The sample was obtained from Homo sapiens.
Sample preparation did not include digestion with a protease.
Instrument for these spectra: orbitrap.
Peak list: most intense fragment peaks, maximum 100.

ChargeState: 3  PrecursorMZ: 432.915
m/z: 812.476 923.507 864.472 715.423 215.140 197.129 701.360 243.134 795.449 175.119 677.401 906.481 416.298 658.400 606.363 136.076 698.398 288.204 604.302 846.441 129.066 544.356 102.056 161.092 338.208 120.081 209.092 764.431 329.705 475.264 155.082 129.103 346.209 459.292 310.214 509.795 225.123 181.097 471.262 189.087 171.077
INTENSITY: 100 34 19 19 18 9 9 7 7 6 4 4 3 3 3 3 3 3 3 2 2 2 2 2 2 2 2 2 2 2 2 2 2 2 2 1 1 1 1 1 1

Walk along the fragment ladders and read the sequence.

A neutral mass of 1295.723 Da follows from the precursor at m/z 432.915 with charge 3+.

The y series is read from the C-terminus and starts from water plus a proton (19.018):
y1 175.119: +156.101 = R
y2 288.204: +113.085 = L/I
y3 416.298: +128.094 = K
y4 544.356: +128.058 = Q
y5 658.400: +114.044 = N
y6 715.423: +57.023 = G
y7 812.476: +97.053 = P
Intact peptide (MH+) less the final y ion: 484.25 = residues not identified by this step

That gives {484.25}PGNQKLR; these steps do not settle the rest. Leu and Ile weigh the same, so both are written L.

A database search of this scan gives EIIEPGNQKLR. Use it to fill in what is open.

Gap 484.25 -> EIIE (484.253)
Total: 1295.720 Da calculated, 1295.723 Da from the precursor.

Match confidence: very high, 99%
Peak annotations: 812.48 (y(7)) | 923.51 (y(8)-H2O) | 715.42 (y(6)) | 215.14 (a(2)) | 243.13 (b(2)) | 795.45 (y(7)-NH3) | 175.12 (y(1)) | 416.30 (y(3)) | 658.40 (y(5)) | 698.40 (y(6)-NH3) | 288.20 (y(2)) | 544.36 (y(4)) | 102.06 (a(1)) | 338.21 (b(3)-H2O) | 329.71 (y(5)(2+)) | 155.08 (PG internal) | 225.12 (b(2)-H2O) | 471.26 (y(8)(2+))